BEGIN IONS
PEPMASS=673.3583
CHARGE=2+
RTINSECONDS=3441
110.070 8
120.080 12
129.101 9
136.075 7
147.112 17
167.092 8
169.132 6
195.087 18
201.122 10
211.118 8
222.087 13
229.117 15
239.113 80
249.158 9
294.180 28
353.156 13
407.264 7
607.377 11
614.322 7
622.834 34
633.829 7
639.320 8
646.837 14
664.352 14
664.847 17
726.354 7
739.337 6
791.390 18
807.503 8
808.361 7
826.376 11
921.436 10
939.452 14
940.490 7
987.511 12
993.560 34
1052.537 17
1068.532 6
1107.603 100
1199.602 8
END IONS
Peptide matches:
1. THNGESISLLFK	secure
PTMs: none
Chemical formula: C60H96N16O19
Mass error: -1.3 ppm
Matched intensity: 74%
Cleavages seen: 8 of 11
Precursor neutral mass: 1344.702 Da
Residues whose order the peaks leave open: G4-E5, S6-I7, S8-L9
Interpreted peaks: 110.07 immonium H; 120.08 immonium F; 129.10 y1-H2O+; 147.11 y1+; 201.12 internal-SI; 211.12 a2+; 239.11 b2+; 294.18 y2+; 353.16 b3+; 407.26 y3+; 607.38 y5+; 614.32 y11-NH3++; 622.83 y11++; 664.35 precursor-H2O++; 664.85 precursor-NH3++; 739.34 b7+; 807.50 y7+; 808.36 b8-H2O+; 921.44 b9-H2O+; 939.45 b9+; 993.56 y9+; 1052.54 b10+; 1107.60 y10+; 1199.60 b11+

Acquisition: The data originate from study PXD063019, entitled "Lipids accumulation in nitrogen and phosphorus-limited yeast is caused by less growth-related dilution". Species in the dataset: Yarrowia lipolytica and Rhodotorula toruloides. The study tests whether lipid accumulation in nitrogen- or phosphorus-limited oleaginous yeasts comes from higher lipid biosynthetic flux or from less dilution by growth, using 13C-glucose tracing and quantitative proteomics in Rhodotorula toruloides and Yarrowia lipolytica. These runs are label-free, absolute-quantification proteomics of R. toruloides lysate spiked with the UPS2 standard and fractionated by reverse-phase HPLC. Digestion was done with trypsin. Fragmentation by HCD.